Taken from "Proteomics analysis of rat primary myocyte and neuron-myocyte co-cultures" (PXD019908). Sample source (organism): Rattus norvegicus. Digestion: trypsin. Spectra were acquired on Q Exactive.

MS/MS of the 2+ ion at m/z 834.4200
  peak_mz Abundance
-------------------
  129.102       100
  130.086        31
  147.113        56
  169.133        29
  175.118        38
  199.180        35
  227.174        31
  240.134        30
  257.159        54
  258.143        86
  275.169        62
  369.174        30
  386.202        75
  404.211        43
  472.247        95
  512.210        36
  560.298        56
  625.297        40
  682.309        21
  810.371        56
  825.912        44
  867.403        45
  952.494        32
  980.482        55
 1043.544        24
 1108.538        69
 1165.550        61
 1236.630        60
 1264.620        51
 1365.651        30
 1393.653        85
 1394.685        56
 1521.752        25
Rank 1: [Gln->pyro-Glu]-QRDELGQGLQGVEQK (99%)
PTMs: cyclisation to pyroglutamate on the N-terminus
Elemental formula: C69H114N22O26
Monoisotopic mass: 1666.8275 Da
Precursor mass error: -1.2 ppm
Explained intensity: 75%
Bond coverage: 11 of 14
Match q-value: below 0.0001
Measured neutral mass: 1666.825 Da
Stretches of unproven order: Q1-E4
Matched peaks: y1-H2O 129.102, y1-NH3 130.086, y1 147.113, y2-H2O 257.159, y2-NH3 258.143, y2 275.169, y3-H2O 386.202, y3 404.211, b4 512.210, y5 560.298, b5 625.297, b6 682.309, b7 810.371, precursor-NH3^2 825.912, b8 867.403, b9 980.482, y10 1043.544, b10 1108.538, b11 1165.550, a12 1236.630, b12 1264.620, b13 1393.653, b14 1521.752